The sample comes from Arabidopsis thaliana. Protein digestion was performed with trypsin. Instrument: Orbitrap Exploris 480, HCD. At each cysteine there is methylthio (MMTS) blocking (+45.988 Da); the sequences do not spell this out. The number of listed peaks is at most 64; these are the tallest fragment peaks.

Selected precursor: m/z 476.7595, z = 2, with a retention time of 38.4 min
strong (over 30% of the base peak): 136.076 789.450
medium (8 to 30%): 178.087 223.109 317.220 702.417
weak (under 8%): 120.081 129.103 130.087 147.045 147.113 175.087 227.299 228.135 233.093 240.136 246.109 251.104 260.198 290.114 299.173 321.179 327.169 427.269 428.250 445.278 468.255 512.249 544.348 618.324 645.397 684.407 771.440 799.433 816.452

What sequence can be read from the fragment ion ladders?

A precursor at m/z 476.7595 with charge 2+ means a neutral mass of 951.504 Da.

Start at 19.018 (water plus a proton) and follow the y series from the C-terminus:
y1 147.113: +128.095 = K
y2 260.198: +113.085 = L/I
y3 317.220: +57.022 = G
y4 445.278: +128.058 = Q
y5 544.348: +99.070 = V
y6 645.397: +101.049 = T
y7 702.417: +57.020 = G
y8 789.450: +87.033 = S
Remaining mass between the last y ion and MH+: 163.06 = Y

We match the spectrum to YSGTVQGLK, calculated mass 951.503 Da. Note that the steps do not separate L from I.

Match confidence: 0.99
Identified fragments: 129.103 = y1-18; 130.087 = y1-17; 136.076 = Imm-Y; 147.113 = y1; 223.109 = a2; 228.135 = internal-VQ; 233.093 = b2-18; 246.109 = internal-SGT; 251.104 = b2; 260.198 = y2; 290.114 = b3-18; 299.173 = internal-QGL; 317.220 = y3; 427.269 = y4-18; 428.250 = y4-17; 445.278 = y4; 544.348 = y5; 645.397 = y6; 684.407 = y7-18; 702.417 = y7; 771.440 = y8-18; 789.450 = y8